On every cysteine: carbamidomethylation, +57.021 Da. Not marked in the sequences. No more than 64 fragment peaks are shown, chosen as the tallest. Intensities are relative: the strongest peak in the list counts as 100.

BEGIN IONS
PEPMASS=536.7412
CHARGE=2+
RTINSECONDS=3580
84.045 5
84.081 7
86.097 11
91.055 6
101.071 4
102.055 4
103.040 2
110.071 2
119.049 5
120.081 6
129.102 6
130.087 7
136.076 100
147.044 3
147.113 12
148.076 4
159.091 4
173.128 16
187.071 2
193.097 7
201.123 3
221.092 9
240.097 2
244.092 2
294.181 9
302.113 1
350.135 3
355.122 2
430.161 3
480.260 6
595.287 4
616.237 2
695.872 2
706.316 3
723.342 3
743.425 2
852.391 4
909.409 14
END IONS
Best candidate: YGEQDWFK
How sure: very strong, 99%
PTMs: none
Error: +1.6 ppm
Intensity explained: 78%
Backbone bonds with an ion: 7 of 7
Observed mass: 1071.468 Da
Order not shown by the fragments: none
Fragment annotation: 147.11 y1 | 294.18 y2 | 480.26 y3 | 595.29 y4 | 723.34 y5 | 852.39 y6 | 909.41 y7 | 221.09 b2 | 350.14 b3 | 129.10 y1-H2O | 130.09 y1-NH3 | 706.32 y5-NH3 | 193.10 a2 | 187.07 int(GE) | 244.09 int(QD) | 302.11 int(DW) | 84.05 imm E-H2O | 84.08 imm K-NH3 | 101.07 imm Q | 102.06 imm E | 120.08 imm F | 136.08 imm Y | 159.09 imm W

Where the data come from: Sample organism: Homo sapiens. The sample: strain: LoVo. Peptides were generated by digestion with trypsin. Fragmentation by HCD.